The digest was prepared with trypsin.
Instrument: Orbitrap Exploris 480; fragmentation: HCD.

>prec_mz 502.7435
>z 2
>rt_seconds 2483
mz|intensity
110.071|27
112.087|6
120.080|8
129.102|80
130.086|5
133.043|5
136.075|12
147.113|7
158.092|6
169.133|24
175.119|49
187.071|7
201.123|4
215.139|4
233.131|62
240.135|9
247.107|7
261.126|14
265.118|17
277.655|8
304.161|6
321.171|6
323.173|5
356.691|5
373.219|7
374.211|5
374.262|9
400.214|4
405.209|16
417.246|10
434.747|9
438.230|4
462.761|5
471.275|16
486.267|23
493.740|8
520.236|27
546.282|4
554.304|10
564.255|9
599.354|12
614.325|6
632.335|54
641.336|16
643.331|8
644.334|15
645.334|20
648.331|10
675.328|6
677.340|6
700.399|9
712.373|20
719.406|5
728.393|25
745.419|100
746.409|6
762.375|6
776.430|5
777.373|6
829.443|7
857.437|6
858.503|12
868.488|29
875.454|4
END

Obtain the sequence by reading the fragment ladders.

The precursor has m/z 502.7435 and charge 2+, which gives a neutral mass of 1003.472 Da.

y series from the C-terminal end, starting value H2O + H+ (19.018):
y1 175.119: +156.101 = R
y2 304.161: +129.042 = E
y3 417.246: +113.085 = L/I
y4 554.304: +137.058 = H
y5 641.336: +87.032 = S
y6 712.373: +71.037 = A
From the final y ion to the whole peptide (MH+): 292.11 = a gap, perhaps E + Y

What the steps support is [292.11]ASHLER; they leave the rest open. Read L as L or I.

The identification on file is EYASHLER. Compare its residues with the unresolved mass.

The gap of 292.11 is EY, calculated 292.106.
The peptide's calculated mass is 1003.472 Da.

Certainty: almost certain, 99%
Ion assignments: Imm-H 110.071 | Imm-R-NH3 112.087 | Imm-Y 136.075 | y1-NH3 158.092 | y1 175.119 | a2 265.118 | y4(2+) 277.655 | y2 304.161 | y5(2+) 321.171 | y6(2+) 356.691 | y3 417.246 | p-H2O(2+) 493.740 | y4 554.304 | y5 641.336 | y6 712.373